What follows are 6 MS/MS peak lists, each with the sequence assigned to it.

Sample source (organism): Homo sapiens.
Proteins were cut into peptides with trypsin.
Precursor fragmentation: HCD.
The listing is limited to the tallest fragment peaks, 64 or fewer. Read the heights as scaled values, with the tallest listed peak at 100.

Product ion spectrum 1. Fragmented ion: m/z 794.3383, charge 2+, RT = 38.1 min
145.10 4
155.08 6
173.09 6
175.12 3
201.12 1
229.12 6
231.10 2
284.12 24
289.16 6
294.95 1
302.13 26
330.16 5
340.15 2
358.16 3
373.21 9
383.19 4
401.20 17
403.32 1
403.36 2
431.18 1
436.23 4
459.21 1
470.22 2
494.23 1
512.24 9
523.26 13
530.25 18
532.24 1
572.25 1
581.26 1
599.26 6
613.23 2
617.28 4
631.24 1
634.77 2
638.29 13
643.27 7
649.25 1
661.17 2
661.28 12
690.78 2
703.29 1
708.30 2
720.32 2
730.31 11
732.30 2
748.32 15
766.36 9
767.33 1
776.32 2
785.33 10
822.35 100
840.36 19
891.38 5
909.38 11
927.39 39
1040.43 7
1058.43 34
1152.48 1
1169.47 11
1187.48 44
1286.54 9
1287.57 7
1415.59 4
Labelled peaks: 175.12 (y1+ +R) | 289.16 (y2+ +N) | 436.23 (y3+ +F) | 523.26 (y4+ +S) | 638.29 (y5+ +D) | 840.36 (y6+ +W[Oxidation]) | 927.39 (y7+ +S) | 1058.43 (y8+ +M) | 1187.48 (y9+ +E) | 1286.54 (y10+ +V) | 1415.59 (y11+ +E) | 708.30 (y11++) | 173.09 (b2+ +AT) | 302.13 (b3+ +E) | 401.20 (b4+ +V) | 530.25 (b5+ +E) | 661.28 (b6+ +M) | 748.32 (b7+ +S) | 822.35 (y6-H2O+) | 909.38 (y7-H2O+) | 1040.43 (y8-H2O+) | 1169.47 (y9-H2O+) | 634.77 (y10-H2O++) | 155.08 (b2-H2O+) | 284.12 (b3-H2O+) | 383.19 (b4-H2O+) | 512.24 (b5-H2O+) | 643.27 (b6-H2O+) | 730.31 (b7-H2O+) | 145.10 (a2+) | 373.21 (a4+) | 720.32 (a7+) | 785.33 (parent-H2O++) | 201.12 (internal EV-CO) | 229.12 (internal EV) | 231.10 (internal TE) | 330.16 (internal TEV) | 340.15 (internal EVE-H2O) | 358.16 (internal EVE) | 459.21 (internal TEVE)
Candidate: ATEVEMSW[Oxidation]DSFNR, probability 0.99
Formula: C67H98N18O25S | Precursor mass error: -3.2 ppm | Matched intensity: 89% | Bonds covered: 11 of 12 | Protein match: Advillin (AVIL, O75366) | Position in protein: 147-159

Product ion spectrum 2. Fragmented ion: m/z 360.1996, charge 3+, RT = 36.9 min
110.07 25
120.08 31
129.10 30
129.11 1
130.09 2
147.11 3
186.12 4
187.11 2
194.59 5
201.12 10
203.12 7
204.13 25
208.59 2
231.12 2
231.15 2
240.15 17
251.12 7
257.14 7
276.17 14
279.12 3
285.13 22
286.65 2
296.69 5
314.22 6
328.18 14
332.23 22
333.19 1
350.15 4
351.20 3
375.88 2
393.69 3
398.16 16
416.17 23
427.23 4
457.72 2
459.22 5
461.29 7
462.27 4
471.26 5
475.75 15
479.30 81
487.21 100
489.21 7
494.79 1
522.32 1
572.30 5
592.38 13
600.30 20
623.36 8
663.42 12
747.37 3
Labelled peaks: 147.11 (y1+ +K) | 204.13 (y2+ +G) | 332.23 (y3+ +K) | 479.30 (y4+ +F) | 240.15 (y4++) | 592.38 (y5+ +I) | 296.69 (y5++) | 663.42 (y6+ +A) | 471.26 (y8++ +FM) | 285.13 (b2+ +HF) | 416.17 (b3+ +M) | 208.59 (b3++) | 487.21 (b4+ +A) | 600.30 (b5+ +I) | 747.37 (b6+ +F) | 129.10 (y1-H2O+) | 130.09 (y1-NH3+) | 186.12 (y2-H2O+) | 187.11 (y2-NH3+) | 314.22 (y3-H2O+) | 461.29 (y4-H2O+) | 462.27 (y4-NH3+) | 398.16 (b3-H2O+) | 257.14 (a2+) | 459.22 (a4+) | 572.30 (a5+) | 251.12 (internal FM-CO) | 276.17 (internal FK) | 279.12 (internal FM) | 333.19 (internal FKG) | 350.15 (internal FMA) | 110.07 (H immonium) | 120.08 (F immonium)
Candidate: HFMAIFKGK, probability 0.99
Formula: C52H79N13O10S | Precursor mass error: -2.2 ppm | Matched intensity: 86% | Bonds covered: 8 of 8 | Protein match: Advillin (AVIL, O75366) | Position in protein: 484-492

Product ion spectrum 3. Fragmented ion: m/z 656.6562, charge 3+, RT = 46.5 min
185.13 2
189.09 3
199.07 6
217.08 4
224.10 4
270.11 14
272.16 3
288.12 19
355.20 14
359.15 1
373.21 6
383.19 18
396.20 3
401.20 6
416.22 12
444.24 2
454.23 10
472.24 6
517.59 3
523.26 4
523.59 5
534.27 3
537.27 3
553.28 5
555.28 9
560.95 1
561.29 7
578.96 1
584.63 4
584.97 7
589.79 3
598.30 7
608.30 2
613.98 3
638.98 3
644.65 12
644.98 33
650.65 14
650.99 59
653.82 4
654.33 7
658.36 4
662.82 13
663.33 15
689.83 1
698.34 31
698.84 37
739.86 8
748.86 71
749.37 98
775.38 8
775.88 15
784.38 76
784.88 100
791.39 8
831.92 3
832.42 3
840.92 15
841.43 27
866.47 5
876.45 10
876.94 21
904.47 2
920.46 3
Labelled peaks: 416.22 (y4+) | 553.28 (y5+ +H) | 654.33 (y6+ +T) | 791.39 (y7+ +H) | 396.20 (y7++) | 904.47 (y8+ +L) | 534.27 (y9++ +Y) | 598.30 (y10++ +Q) | 662.82 (y11++ +Q[Deamidated]) | 698.34 (y12++ +A) | 748.86 (y13++ +T) | 784.38 (y14++ +A) | 840.92 (y15++ +L) | 560.95 (y15+++) | 876.45 (y16++ +A) | 584.63 (y16+++) | 217.08 (b2+ +ES) | 288.12 (b3+ +A) | 401.20 (b4+ +L) | 472.24 (b5+ +A) | 589.79 (y10-NH3++) | 653.82 (y11-H2O++) | 689.83 (y12-NH3++) | 739.86 (y13-H2O++) | 775.38 (y14-H2O++) | 775.88 (y14-NH3++) | 831.92 (y15-H2O++) | 832.42 (y15-NH3++) | 199.07 (b2-H2O+) | 270.11 (b3-H2O+) | 383.19 (b4-H2O+) | 454.23 (b5-H2O+) | 555.28 (b6-H2O+) | 189.09 (a2+) | 373.21 (a4+) | 444.24 (a5+) | 650.65 (parent-H2O+++) | 650.99 (parent-NH3+++) | 185.13 (internal AL) | 272.16 (internal SAL) | 584.97 (y16+++ 13C) | 663.33 (y11++ 13C) | 698.84 (y12++ 13C) | 749.37 (y13++ 13C) | 784.88 (y14++ 13C) | 841.43 (y15++ 13C)
Candidate: ESALATAQ[Deamidated]QYLHTHPSGR, probability 0.90 or ESALATAQQ[Deamidated]YLHTHPSGR, probability 0.05
These differ only in where the modification sits.
Formula: C84H130N26O29 | Precursor mass error: -1.5 ppm | Matched intensity: 86% | Bonds covered: 13 of 17 | Protein match: Advillin (AVIL, O75366) | Position in protein: 669-686

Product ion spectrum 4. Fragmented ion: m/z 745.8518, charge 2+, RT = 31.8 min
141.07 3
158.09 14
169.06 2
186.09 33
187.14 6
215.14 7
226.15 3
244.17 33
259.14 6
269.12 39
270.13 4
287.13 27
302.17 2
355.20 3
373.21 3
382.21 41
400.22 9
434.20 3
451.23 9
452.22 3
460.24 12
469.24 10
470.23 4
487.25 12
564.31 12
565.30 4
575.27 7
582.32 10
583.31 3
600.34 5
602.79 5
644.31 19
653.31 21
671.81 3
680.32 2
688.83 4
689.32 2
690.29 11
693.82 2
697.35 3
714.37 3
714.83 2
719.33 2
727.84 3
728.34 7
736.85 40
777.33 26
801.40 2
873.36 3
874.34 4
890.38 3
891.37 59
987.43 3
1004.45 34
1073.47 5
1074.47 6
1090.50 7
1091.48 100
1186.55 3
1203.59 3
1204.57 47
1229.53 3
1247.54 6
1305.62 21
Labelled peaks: 244.17 (y2+ +PK) | 373.21 (y3+ +E) | 460.24 (y4+ +S) | 575.27 (y5+ +D) | 690.29 (y6+ +N[Deamidated]) | 777.33 (y7+ +S) | 891.37 (y8+ +N) | 1004.45 (y9+ +L) | 1091.48 (y10+ +S) | 1204.57 (y11+ +L) | 602.79 (y11++) | 1305.62 (y12+ +T) | 653.31 (y12++) | 688.83 (y13++ +A) | 186.09 (b2+ +NA) | 287.13 (b3+ +T) | 400.22 (b4+ +L) | 487.25 (b5+ +S) | 600.34 (b6+ +L) | 714.37 (b7+ +N) | 801.40 (b8+ +S) | 1247.54 (b12+) | 226.15 (y2-H2O+) | 355.20 (y3-H2O+) | 873.36 (y8-H2O+) | 874.34 (y8-NH3+) | 987.43 (y9-NH3+) | 1073.47 (y10-H2O+) | 1074.47 (y10-NH3+) | 1186.55 (y11-H2O+) | 644.31 (y12-H2O++) | 680.32 (y13-NH3++) | 169.06 (b2-NH3+) | 269.12 (b3-H2O+) | 382.21 (b4-H2O+) | 469.24 (b5-H2O+) | 470.23 (b5-NH3+) | 582.32 (b6-H2O+) | 697.35 (b7-NH3+) | 1229.53 (b12-H2O+) | 158.09 (a2+) | 259.14 (a3+) | 736.85 (parent-H2O++) | 187.14 (internal TL-CO) | 215.14 (internal TL) | 302.17 (internal TLS)
Candidate: NATLSLNSN[Deamidated]DSEPK, probability 0.99
Formula: C60H99N17O27 | Precursor mass error: -0.4 ppm | Matched intensity: 91% | Bonds covered: 12 of 13 | Protein match: Advillin (AVIL, O75366) | Position in protein: 744-757

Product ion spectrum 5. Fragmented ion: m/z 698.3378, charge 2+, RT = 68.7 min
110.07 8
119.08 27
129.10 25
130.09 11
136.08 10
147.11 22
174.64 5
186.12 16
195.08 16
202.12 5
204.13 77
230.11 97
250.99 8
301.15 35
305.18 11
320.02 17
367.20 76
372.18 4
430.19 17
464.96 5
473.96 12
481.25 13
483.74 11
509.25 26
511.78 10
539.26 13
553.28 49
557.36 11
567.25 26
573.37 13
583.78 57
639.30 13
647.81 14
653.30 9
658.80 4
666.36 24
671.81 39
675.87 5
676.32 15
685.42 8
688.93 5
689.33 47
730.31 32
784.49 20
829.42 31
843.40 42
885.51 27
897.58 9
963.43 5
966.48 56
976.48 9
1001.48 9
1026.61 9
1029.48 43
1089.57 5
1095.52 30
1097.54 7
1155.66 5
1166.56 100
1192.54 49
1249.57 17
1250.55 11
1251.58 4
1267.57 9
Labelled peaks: 147.11 (y1+ +K) | 204.13 (y2+ +G) | 367.20 (y3+ +Y) | 553.28 (y4+ +W) | 666.36 (y5+ +L) | 829.42 (y6+ +Y) | 966.48 (y7+ +H) | 483.74 (y7++) | 1095.52 (y8+ +E) | 1166.56 (y9+ +A) | 583.78 (y9++) | 647.81 (y10++ +Q) | 230.11 (b2+ +TQ) | 301.15 (b3+ +A) | 430.19 (b4+ +E) | 567.25 (b5+ +H) | 730.31 (b6+ +Y) | 843.40 (b7+ +L) | 1029.48 (b8+ +W) | 1192.54 (b9+ +Y) | 1249.57 (b10+ +G) | 129.10 (y1-H2O+) | 130.09 (y1-NH3+) | 186.12 (y2-H2O+) | 539.26 (y8-H2O++) | 639.30 (y10-NH3++) | 202.12 (a2+) | 1001.48 (a8+) | 689.33 (parent-H2O++) | 110.07 (H immonium) | 136.08 (Y immonium)
Candidate: TQAEHYLWYGK, probability 0.99
Formula: C66H90N16O18 | Precursor mass error: -0.6 ppm | Matched intensity: 74% | Bonds covered: 10 of 10 | Protein match: Advillin (AVIL, O75366) | Position in protein: 547-557

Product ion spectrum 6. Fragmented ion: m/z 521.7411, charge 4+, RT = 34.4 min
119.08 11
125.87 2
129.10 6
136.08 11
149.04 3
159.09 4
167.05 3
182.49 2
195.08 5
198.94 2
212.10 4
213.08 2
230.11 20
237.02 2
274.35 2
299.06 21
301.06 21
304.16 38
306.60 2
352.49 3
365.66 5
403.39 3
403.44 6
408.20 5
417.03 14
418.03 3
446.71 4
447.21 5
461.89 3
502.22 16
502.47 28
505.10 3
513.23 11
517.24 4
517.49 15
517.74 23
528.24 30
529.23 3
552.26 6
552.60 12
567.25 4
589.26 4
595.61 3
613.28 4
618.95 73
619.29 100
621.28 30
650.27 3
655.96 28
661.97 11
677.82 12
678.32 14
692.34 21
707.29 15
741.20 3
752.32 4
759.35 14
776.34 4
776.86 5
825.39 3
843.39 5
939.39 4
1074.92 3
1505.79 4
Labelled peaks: 304.16 (y2+ +ER) | 650.27 (y6+) | 707.29 (y7+ +G) | 446.71 (y9++ +GK) | 528.24 (y10++ +Y) | 352.49 (y10+++) | 621.28 (y11++ +W) | 677.82 (y12++ +L) | 759.35 (y13++ +Y) | 552.26 (y14+++ +H) | 618.95 (y16+++ +AE) | 230.11 (b2+ +TQ) | 567.25 (b5+ +AEH) | 365.66 (b6++ +Y) | 843.39 (b7+ +L) | 212.10 (b2-H2O+) | 213.08 (b2-NH3+) | 825.39 (b7-H2O+) | 517.24 (parent-H2O++++) | 517.49 (parent-NH3++++) | 136.08 (Y immonium) | 159.09 (W immonium) | 517.74 (parent-NH3++++ 13C) | 619.29 (y16+++ 13C) | 678.32 (y12++ 13C)
Candidate: TQAEHYLWYGKGSSGDER, probability 0.99
Formula: C91H130N26O31 | Precursor mass error: -2.0 ppm | Matched intensity: 60% | Bonds covered: 10 of 17 | Protein match: Advillin (AVIL, O75366) | Position in protein: 547-564